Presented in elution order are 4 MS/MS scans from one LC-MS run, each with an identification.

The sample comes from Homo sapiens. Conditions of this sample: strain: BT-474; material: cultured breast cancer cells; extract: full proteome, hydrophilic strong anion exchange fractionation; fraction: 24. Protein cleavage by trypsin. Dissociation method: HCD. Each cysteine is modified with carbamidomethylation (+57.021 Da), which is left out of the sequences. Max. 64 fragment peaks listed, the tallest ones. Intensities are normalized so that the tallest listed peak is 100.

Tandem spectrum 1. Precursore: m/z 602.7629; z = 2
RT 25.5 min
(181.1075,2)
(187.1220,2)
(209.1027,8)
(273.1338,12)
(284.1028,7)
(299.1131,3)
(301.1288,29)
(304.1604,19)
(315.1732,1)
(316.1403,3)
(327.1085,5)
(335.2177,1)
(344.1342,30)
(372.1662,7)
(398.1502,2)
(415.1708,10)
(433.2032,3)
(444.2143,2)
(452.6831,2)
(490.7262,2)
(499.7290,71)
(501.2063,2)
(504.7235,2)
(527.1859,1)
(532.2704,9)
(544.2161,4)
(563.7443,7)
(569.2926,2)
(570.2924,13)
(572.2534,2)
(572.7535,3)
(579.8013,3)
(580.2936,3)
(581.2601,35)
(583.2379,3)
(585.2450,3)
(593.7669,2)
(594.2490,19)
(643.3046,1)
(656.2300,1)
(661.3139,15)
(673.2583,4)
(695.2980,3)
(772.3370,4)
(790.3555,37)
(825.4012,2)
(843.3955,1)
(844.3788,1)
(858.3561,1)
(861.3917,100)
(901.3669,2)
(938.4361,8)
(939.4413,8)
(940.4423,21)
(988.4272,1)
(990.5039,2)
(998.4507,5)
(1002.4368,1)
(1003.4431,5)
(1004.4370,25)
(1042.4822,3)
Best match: [+43.0058]-YHAEEVEER
Posterior probability: 0.99
Molecular formula: C50H73N15O20
Measured neutral mass: 1203.511 Da
Fragment matches: 181.1075 (int HA-CO) | 209.1027 (int HA) | 304.1604 (y2) | 316.1403 (a2) | 344.1342 (b2) | 415.1708 (b3) | 433.2032 (y3) | 490.7262 (y8-H2O++) | 499.7290 (y8++) | 532.2704 (y4) | 544.2161 (b4) | 594.2490 (p-NH3++) | 643.3046 (y5-H2O) | 661.3139 (y5) | 673.2583 (b5) | 790.3555 (y6) | 861.3917 (y7) | 901.3669 (b7) | 998.4507 (y8)

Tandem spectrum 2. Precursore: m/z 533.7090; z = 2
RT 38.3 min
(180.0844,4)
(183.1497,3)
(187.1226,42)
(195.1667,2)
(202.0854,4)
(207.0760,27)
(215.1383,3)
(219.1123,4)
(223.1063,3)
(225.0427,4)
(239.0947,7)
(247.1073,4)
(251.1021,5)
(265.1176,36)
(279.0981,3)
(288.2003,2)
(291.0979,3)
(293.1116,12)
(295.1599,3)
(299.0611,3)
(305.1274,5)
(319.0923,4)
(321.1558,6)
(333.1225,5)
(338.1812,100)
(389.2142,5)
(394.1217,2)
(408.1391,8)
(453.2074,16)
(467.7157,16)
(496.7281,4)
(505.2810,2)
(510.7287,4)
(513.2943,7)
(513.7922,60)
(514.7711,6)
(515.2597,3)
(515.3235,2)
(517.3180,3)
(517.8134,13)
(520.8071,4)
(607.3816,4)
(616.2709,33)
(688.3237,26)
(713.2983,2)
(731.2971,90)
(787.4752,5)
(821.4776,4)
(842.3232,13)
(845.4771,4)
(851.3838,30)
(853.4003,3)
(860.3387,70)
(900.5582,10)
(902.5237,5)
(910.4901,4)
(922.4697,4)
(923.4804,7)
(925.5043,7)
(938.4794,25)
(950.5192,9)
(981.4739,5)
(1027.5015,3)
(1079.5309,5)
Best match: [+43.0058]-YEDYDYR
Posterior probability: 0.99
Molecular formula: C47H59N11O18
Measured neutral mass: 1065.403 Da
Fragment matches: 207.0760 (b1) | 251.1021 (int DY-CO) | 279.0981 (int DY) | 321.1558 (y2-NH3) | 338.1812 (y2) | 394.1217 (int DYD) | 408.1391 (int EDY) | 453.2074 (y3) | 616.2709 (y4) | 731.2971 (y5) | 842.3232 (y6-H2O) | 860.3387 (y6)

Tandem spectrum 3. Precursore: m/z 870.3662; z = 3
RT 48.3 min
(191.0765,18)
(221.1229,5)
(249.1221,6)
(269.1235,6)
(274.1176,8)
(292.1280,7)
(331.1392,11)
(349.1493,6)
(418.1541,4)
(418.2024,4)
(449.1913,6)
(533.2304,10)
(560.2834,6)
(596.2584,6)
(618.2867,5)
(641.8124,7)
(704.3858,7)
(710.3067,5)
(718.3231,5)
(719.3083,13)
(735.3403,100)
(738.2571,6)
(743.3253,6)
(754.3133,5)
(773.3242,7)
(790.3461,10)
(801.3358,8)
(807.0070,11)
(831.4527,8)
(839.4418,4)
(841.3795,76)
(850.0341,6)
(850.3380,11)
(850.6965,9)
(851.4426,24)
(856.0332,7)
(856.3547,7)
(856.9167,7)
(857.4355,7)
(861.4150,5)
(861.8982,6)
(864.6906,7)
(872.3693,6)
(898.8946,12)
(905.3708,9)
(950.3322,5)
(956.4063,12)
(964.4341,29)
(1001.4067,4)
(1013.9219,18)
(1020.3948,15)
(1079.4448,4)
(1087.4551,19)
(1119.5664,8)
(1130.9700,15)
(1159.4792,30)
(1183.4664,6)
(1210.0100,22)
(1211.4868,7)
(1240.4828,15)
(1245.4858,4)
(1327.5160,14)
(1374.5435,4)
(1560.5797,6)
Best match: [+43.0058]-FTGSFDDDPDPHRDPYGEEVDR
Posterior probability: 0.99
Molecular formula: C111H153N31O43
Measured neutral mass: 2608.077 Da
Fragment matches: 274.1176 (b2-H2O) | 292.1280 (b2) | 331.1392 (b3-H2O) | 349.1493 (b3) | 618.2867 (y10++) | 718.3231 (int PDPHRD) | 735.3403 (y12++) | 754.3133 (y19+++) | 773.3242 (y20+++) | 807.0070 (y21+++) | 841.3795 (y14++) | 864.6906 (p-NH3+++) | 898.8946 (y15++) | 956.4063 (y16++) | 964.4341 (y8) | 1013.9219 (y17++) | 1087.4551 (y18++) | 1130.9700 (y19++) | 1159.4792 (y20++) | 1210.0100 (y21++)

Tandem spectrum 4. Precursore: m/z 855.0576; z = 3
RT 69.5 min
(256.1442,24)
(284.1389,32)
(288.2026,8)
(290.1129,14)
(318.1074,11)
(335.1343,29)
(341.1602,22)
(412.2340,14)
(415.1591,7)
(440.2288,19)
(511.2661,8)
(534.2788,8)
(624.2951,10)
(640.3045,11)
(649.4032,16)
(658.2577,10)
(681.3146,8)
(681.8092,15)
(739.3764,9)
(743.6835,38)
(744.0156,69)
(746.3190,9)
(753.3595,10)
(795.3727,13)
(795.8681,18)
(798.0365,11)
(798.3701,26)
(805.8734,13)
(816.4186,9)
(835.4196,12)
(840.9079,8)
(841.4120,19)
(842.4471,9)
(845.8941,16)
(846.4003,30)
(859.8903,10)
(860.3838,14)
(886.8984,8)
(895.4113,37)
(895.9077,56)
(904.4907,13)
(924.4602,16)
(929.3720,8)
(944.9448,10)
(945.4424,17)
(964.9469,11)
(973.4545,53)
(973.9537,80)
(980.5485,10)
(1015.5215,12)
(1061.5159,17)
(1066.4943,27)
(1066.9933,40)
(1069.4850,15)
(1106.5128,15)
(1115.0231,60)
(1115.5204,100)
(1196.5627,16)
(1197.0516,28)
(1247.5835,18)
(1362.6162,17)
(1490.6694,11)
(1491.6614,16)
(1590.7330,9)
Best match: [+43.0058]-QYPWGVAEVENGEHCDFTILR
Posterior probability: 0.99
Molecular formula: C113H163N31O36S
Measured neutral mass: 2562.151 Da
Fragment matches: 288.2026 (y2) | 318.1074 (b2-NH3) | 335.1343 (b2) | 341.1602 (int PWG) | 415.1591 (b3-NH3) | 440.2288 (int PWGV) | 511.2661 (int PWGVA) | 624.2951 (y10++) | 640.3045 (int PWGVAE) | 649.4032 (y5) | 658.2577 (b5-NH3) | 681.3146 (y11++) | 743.6835 (y19+++) | 744.0156 (y19+++ isotope) | 795.3727 (y13++) | 795.8681 (y13++ isotope) | 798.0365 (y20+++) | 798.3701 (y20+++ isotope) | 859.8903 (y14++) | 886.8984 (y15-NH3++) | 895.4113 (y15++) | 895.9077 (y15++ isotope) | 924.4602 (y7) | 944.9448 (y16++) | 945.4424 (y16++ isotope) | 964.9469 (y17-NH3++) | 973.4545 (y17++) | 973.9537 (y17++ isotope) | 1061.5159 (y8) | 1066.4943 (y18++) | 1066.9933 (y18++ isotope) | 1106.5128 (y19-NH3++) | 1115.0231 (y19++) | 1115.5204 (y19++ isotope) | 1196.5627 (y20++) | 1247.5835 (y10) | 1490.6694 (y12) | 1491.6614 (y12 isotope)